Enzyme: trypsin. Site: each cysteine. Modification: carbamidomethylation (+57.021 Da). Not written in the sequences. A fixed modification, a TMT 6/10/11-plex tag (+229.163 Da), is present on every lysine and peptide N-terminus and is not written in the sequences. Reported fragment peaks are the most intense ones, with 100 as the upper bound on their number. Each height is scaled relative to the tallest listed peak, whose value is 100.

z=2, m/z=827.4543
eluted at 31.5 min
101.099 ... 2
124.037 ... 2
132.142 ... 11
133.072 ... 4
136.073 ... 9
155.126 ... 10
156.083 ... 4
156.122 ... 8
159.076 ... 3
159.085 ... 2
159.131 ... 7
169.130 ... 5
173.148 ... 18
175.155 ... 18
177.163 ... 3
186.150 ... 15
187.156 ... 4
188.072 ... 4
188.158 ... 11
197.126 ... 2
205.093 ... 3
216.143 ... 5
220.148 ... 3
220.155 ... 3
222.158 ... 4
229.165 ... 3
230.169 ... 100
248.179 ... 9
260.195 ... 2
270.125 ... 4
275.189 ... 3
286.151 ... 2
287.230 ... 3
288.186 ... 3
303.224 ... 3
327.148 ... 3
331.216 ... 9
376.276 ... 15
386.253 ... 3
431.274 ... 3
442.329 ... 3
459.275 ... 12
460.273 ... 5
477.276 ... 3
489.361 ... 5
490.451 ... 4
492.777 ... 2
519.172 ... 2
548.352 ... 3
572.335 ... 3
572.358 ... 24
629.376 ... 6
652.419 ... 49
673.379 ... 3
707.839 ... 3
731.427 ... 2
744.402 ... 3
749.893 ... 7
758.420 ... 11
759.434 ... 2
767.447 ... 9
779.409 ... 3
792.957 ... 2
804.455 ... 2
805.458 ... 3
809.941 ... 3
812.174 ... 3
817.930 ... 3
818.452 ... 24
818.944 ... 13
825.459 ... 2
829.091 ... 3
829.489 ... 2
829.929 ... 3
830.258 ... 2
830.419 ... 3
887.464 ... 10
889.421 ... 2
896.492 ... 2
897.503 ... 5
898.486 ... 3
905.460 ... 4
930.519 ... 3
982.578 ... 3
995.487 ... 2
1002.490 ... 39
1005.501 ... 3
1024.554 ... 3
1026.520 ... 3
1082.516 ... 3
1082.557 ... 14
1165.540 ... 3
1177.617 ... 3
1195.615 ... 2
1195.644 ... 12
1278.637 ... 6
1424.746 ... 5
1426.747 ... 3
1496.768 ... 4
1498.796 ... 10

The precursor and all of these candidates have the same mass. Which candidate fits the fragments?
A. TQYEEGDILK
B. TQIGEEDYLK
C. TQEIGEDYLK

B (TQIGEEDYLK). Match counts for b and y ions: 7 for A, 16 for B and 13 for C.

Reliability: 99%
Ion assignments:
| m/z | ion |
|---|---|
| 376.276 | y1 |
| 489.361 | y2 |
| 652.419 | y3 |
| 767.447 | y4 |
| 896.492 | y5 |
| 1082.557 | y7 |
| 1195.644 | y8 |
| 331.216 | b1 |
| 459.275 | b2 |
| 572.358 | b3 |
| 629.376 | b4 |
| 758.420 | b5 |
| 887.464 | b6 |
| 1002.490 | b7 |
| 1165.540 | b8 |
| 1278.637 | b9 |
| 1177.617 | y8-H2O |
| 303.224 | a1 |
| 431.274 | a2 |
| 818.452 | precursor-H2O(2+) |
| 818.944 | precursor-NH3(2+) |
| 136.073 | imm Y |
| 230.169 | intact tag |